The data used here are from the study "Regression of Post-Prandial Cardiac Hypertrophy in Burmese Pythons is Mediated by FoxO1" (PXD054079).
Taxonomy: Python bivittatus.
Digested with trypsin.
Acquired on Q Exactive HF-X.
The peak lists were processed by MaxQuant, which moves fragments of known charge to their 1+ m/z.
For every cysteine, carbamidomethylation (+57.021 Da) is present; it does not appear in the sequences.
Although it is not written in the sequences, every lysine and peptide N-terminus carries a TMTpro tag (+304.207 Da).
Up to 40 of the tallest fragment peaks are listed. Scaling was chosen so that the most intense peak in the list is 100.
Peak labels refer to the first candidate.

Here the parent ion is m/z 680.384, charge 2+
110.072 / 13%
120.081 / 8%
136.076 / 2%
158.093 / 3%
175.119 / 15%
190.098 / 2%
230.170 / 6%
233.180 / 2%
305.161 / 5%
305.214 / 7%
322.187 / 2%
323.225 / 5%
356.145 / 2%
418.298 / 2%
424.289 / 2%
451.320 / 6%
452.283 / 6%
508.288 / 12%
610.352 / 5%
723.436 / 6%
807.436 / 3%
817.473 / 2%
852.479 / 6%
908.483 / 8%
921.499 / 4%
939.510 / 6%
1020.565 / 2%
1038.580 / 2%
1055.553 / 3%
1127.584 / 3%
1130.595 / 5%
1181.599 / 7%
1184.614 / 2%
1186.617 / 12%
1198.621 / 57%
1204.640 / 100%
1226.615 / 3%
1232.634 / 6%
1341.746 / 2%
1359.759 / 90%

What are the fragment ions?
175.119 y1
322.187 y2
508.288 y4
807.436 y7
908.483 y8
452.283 b1
610.352 b3
723.436 b4
852.479 b5
939.510 b6
1038.580 b7
158.093 y1-NH3
305.161 y2-NH3
921.499 b6-H2O
1020.565 b7-H2O
424.289 a1
1359.759 precursor
120.081 imm. F
305.214 whole tag

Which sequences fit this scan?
{"FTGLESVFR": "secure"}

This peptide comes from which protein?
15-oxoprostaglandin 13-reductase (ZADH2, A0A9F2NB00), residues 379 to 387.

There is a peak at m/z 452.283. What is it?
The peak at m/z 452.283 is assigned to b1, which represents the first residue (F), charge 1+.